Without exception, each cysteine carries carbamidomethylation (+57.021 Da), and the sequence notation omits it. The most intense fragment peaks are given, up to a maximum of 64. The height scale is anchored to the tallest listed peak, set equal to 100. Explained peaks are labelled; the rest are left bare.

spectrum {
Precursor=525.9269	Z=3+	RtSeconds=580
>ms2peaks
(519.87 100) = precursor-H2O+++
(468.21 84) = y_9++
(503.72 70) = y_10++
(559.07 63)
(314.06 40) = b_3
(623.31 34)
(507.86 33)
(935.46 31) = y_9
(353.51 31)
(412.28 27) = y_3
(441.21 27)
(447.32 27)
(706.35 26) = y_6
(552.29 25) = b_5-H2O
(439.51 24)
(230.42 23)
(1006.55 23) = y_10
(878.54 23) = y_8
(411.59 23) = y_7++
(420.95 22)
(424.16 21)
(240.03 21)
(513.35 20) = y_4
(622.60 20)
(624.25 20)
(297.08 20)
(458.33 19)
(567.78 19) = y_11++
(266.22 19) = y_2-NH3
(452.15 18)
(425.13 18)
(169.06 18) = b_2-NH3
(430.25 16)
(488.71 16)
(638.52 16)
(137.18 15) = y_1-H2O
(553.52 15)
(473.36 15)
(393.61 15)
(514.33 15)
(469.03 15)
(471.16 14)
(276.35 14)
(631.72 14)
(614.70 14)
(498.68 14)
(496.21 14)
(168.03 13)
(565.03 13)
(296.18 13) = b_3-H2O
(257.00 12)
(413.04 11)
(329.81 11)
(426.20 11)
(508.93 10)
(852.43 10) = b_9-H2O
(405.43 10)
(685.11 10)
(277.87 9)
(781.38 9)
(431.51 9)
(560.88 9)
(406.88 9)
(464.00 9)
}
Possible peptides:
1. QGQQQAGGDGK(+8.01)TEQK(+8.01) | 99%
Formula: C49[13C]12H102N18[15N]4O26 | Theoretical neutral mass: 1574.7620 Da | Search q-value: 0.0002 | Residues the ladder does not order: Q1-Q3, G10-K11, E13-K15

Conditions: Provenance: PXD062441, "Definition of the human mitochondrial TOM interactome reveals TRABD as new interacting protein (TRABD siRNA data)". This one is from Homo sapiens. Conditions of this sample: strain: HEK293 Flp-In T-REx; material: whole cell lysate; medium: SILAC DMEM high glucose with 10% dialyzed FBS; time: 72 h after siRNA transfection; silac mix: TRABD siRNA versus non-targeting siRNA. The digestion used trypsin. Peptides were fragmented with HCD and the spectra were recorded on Orbitrap Ascend. Fragments were measured at unit resolution, so match them within 0.5 m/z.